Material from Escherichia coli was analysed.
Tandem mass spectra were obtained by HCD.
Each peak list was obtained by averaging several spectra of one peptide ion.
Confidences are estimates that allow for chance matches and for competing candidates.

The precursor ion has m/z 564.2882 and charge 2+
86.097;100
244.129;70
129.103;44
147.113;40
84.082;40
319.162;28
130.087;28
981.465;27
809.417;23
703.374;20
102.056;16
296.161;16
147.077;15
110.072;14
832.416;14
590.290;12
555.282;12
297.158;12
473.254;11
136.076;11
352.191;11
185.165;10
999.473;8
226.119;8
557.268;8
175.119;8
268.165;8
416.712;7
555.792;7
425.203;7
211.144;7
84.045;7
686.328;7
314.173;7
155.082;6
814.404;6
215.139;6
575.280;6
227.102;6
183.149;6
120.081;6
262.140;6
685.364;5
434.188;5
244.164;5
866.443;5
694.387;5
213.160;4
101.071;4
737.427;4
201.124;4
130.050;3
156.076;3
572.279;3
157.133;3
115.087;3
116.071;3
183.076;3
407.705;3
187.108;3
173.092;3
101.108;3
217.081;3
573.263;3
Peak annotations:
  147.113 y1
  262.140 y2
  319.162 y3
  434.188 y4
  590.290 y5
  703.374 y6
  352.191 y6++
  832.416 y7
  416.712 y7++
  473.254 y8++
  183.076 b2
  296.161 b3
  425.203 b4
  694.387 b6
  809.417 b7
  866.443 b8
  981.465 b9
  129.103 y1-H2O
  130.087 y1-NH3
  244.129 y2-H2O
  572.279 y5-H2O
  573.263 y5-NH3
  685.364 y6-H2O
  814.404 y7-H2O
  407.705 y7-H2O++
  84.045 a1
  155.082 a2
  268.165 a3
  555.282 prec-H2O++
  314.173 int ALE
  84.082 Imm-K-NH3
  86.097 Imm-L/I
  101.108 Imm-K
  102.056 Imm-E
  555.792 prec-H2O++ isotope
First choice: E(-18.01)ALELRDGDK
Conf.: confident
PTMs: cyclisation to pyroglutamate on E1
Molecular formula: C47H78N14O18
Calculated monoisotopic mass: 1126.5619 Da
Intensity explained: 77%
Bond coverage: 8 of 9
From protein: Enolase (eno, P0A6P9)